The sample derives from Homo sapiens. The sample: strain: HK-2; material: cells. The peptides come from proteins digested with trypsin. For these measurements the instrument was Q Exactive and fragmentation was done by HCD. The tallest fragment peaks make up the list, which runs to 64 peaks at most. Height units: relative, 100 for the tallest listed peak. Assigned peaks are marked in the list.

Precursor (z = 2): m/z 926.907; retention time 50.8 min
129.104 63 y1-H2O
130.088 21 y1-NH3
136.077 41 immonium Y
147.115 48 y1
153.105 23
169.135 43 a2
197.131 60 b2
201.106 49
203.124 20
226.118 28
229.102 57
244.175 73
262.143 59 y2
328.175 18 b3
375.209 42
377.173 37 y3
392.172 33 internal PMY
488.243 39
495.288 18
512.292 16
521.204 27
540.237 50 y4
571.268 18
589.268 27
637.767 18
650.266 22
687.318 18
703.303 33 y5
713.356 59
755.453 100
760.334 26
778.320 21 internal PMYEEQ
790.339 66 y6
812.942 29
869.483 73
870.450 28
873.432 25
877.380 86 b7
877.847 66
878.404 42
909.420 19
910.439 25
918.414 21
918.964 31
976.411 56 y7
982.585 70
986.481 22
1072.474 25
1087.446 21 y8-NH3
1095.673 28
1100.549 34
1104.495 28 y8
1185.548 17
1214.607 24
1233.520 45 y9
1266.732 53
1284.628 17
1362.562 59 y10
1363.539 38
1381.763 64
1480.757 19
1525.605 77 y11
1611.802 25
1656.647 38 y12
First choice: VPMYEEQWSYYDDK
ID confidence: 99%
PTMs: none
Matched intensity: 40%
Bond coverage: 12 of 13
Source protein: Tight junction protein 1 (TJP1, Q07157)
Protein's organism: Homo sapiens
Residues the ladder does not order: V1-P2